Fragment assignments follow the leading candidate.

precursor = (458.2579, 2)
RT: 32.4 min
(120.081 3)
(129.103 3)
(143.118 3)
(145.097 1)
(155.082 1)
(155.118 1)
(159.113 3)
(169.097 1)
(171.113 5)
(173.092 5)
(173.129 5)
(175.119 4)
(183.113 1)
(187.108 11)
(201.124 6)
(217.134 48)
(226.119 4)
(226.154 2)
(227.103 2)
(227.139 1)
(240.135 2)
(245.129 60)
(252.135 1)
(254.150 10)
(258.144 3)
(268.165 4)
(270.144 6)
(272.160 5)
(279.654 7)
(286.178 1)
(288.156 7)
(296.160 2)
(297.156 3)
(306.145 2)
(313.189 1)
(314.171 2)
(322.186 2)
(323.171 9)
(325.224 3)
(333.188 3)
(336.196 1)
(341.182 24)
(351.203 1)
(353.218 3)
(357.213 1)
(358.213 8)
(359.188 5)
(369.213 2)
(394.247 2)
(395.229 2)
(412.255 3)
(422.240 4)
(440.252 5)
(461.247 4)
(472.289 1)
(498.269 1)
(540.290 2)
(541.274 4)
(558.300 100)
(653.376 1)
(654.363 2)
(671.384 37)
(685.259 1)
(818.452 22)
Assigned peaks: y1 at 175.119, y3 at 333.188, y4 at 461.247, y5 at 558.300, y5(2+) at 279.654, y6 at 671.384, y6(2+) at 336.196, y7 at 818.452, b2 at 245.129, b3 at 358.213, b6 at 654.363, y5-H2O at 540.290, y5-NH3 at 541.274, y6-H2O at 653.376, a2 at 217.134, internal-PQ at 226.119, internal-PQA at 297.156, imm(F) at 120.081
Suggested sequence: PFLPQASR (secure, 99%)
Monoisotopic mass: 914.4974 Da | Share of listed intensity explained: 65% | Backbone bonds with an ion: 7 of 7 | Protein: N-acetylglucosamine-1-phosphotransferase subunit gamma (GNPTG, Q9UJJ9) | Taxon: Homo sapiens | Neutral mass: 914.501 Da | Residues the ladder does not order: none

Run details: Sample from Homo sapiens. Fragmentation = HCD.